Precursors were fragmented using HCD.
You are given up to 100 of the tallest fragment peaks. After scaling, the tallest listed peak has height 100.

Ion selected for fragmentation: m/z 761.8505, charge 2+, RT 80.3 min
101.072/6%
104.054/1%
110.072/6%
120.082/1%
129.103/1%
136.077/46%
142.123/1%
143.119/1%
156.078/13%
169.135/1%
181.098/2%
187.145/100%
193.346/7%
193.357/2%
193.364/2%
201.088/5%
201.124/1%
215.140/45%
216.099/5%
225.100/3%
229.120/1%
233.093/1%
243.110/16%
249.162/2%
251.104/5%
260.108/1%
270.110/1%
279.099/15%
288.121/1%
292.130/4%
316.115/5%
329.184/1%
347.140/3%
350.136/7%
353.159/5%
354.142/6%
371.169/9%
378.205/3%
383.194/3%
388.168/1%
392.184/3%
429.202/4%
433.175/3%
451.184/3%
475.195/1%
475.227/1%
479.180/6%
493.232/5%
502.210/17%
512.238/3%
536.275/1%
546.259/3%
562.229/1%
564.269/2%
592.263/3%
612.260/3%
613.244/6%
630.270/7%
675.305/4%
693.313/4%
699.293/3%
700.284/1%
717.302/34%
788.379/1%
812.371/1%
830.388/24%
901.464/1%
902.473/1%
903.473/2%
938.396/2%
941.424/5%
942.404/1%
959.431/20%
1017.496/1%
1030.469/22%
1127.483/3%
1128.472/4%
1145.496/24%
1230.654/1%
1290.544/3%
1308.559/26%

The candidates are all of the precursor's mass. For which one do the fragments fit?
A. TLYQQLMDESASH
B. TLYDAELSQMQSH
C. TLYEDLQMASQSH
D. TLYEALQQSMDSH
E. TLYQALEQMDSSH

The answer is B, TLYDAELSQMQSH. b and y ions matched: 6 for A, 16 for B, 7 for C, 6 for D and 6 for E.

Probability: 99%
Peak labels:
immonium Q: 101.072
immonium M: 104.054
immonium H: 110.072
immonium Y: 136.077
y1: 156.078
a2: 187.145
int AE: 201.088
int LS: 201.124
b2: 215.140
int SQ: 216.099
y2-H2O: 225.100
y2: 243.110
int YD-CO: 251.104
int QM: 260.108
int YD: 279.099
int DAE: 316.115
int LSQ: 329.184
int SQM: 347.140
int YDA: 350.136
y3-H2O: 353.159
y3-NH3: 354.142
y3: 371.169
b3: 378.205
int QMQ: 388.168
int LYD: 392.184
int DAEL: 429.202
int YDAE: 479.180
b4: 493.232
y4: 502.210
a5: 536.275
b5-H2O: 546.259
b5: 564.269
y5-H2O: 612.260
y5-NH3: 613.244
y5: 630.270
b6-H2O: 675.305
b6: 693.313
y6-H2O: 699.293
y6: 717.302
y7-H2O: 812.371
y7: 830.388
y8-H2O: 941.424
y8-NH3: 942.404
y8: 959.431
y9: 1030.469
y10-H2O: 1127.483
y10-NH3: 1128.472
y10: 1145.496
y11-H2O: 1290.544
y11: 1308.559